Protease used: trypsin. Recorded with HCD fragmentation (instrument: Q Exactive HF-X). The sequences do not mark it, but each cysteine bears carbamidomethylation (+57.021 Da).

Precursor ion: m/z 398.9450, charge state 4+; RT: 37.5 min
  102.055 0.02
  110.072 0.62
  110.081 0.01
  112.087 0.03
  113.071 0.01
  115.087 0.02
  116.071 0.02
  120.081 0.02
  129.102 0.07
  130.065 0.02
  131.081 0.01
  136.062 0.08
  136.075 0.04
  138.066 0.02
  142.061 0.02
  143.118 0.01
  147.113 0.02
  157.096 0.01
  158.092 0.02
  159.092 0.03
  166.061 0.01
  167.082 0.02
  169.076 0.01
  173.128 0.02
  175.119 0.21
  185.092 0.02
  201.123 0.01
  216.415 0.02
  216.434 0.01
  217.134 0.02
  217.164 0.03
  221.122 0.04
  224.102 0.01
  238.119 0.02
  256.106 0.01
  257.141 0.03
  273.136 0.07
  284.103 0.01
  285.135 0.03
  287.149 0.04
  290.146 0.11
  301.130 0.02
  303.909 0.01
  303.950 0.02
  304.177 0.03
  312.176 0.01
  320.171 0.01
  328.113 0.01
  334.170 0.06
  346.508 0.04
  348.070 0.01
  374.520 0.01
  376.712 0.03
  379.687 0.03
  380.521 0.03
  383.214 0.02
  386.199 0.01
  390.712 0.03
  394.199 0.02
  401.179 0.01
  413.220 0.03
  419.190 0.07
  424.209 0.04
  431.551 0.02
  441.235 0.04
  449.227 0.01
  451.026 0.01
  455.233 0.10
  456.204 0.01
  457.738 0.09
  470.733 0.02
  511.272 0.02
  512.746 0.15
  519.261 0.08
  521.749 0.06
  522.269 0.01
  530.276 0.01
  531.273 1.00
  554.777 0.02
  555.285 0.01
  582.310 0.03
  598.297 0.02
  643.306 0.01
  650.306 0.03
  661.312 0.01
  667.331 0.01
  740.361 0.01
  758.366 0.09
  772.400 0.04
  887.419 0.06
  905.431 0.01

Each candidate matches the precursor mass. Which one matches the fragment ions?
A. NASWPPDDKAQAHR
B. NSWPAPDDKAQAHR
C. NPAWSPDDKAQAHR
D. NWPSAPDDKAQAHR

Candidate D, NWPSAPDDKAQAHR.

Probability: 0.99
Labelled peaks: imm(H) at 110.072, y1 at 175.119, y9(2+) at 519.261, a2 at 273.136, y9(3+) at 346.508, y7(2+) at 413.220, imm(R-NH3) at 112.087, imm(W) at 159.092, y5 at 582.310, b2 at 301.130, y4 at 511.272, y8(2+) at 470.733, y11(2+) at 598.297, y10(2+) at 554.777, y3 at 383.214, y12(3+) at 431.551, y1-NH3 at 158.092, b2-NH3 at 284.103, y2 at 312.176, internal PDD at 328.113